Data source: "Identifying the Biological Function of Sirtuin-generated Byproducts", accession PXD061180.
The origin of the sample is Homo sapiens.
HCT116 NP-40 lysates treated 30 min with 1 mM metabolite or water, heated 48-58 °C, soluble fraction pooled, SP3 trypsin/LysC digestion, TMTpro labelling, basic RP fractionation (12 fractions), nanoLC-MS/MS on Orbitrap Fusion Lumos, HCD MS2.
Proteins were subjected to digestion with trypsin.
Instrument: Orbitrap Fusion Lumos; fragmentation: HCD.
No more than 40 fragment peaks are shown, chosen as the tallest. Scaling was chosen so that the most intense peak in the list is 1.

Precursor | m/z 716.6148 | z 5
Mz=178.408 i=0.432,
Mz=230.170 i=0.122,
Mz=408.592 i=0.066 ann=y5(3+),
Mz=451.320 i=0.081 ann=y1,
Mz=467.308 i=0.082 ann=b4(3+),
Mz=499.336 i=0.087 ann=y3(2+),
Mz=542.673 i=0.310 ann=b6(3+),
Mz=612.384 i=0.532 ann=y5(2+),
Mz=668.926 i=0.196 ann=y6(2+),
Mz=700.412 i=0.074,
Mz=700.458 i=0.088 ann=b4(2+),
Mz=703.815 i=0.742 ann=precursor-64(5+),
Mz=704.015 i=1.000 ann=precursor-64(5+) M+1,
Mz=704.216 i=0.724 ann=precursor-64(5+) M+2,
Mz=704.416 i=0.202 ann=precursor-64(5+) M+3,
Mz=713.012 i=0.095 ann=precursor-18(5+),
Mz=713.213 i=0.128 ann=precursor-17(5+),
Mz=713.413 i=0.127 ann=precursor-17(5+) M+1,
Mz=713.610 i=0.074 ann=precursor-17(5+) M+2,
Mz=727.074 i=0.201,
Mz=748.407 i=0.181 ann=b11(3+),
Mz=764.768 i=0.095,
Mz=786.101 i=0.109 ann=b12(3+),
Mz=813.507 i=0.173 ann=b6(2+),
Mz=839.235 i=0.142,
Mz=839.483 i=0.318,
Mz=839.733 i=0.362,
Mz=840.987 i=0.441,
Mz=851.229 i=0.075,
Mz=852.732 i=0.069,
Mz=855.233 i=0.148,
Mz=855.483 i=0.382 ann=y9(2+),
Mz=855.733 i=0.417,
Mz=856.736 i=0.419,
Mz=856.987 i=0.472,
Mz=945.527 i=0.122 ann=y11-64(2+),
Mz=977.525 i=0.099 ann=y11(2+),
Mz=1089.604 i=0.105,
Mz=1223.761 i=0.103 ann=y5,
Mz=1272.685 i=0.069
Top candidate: (tmtpro)-K(tmtpro)ETK(tmtpro)PEPM(ox)EEDLPENK(tmtpro)K(tmtpro)
Match confidence: fairly confident, 90%
Modified residues: a TMTpro tag on the N-terminus, a TMTpro tag on K1, a TMTpro tag on K4, oxidation on M8, a TMTpro tag on K16 and a TMTpro tag on K17
Elemental formula: C127[13C]35H269N27[15N]10O48S
Matched intensity: 59%
Source protein: Stress-induced-phosphoprotein 1 (STIP1, P31948)
Location: 207-223
Organism: Homo sapiens
Precursor neutral mass: 3578.038 Da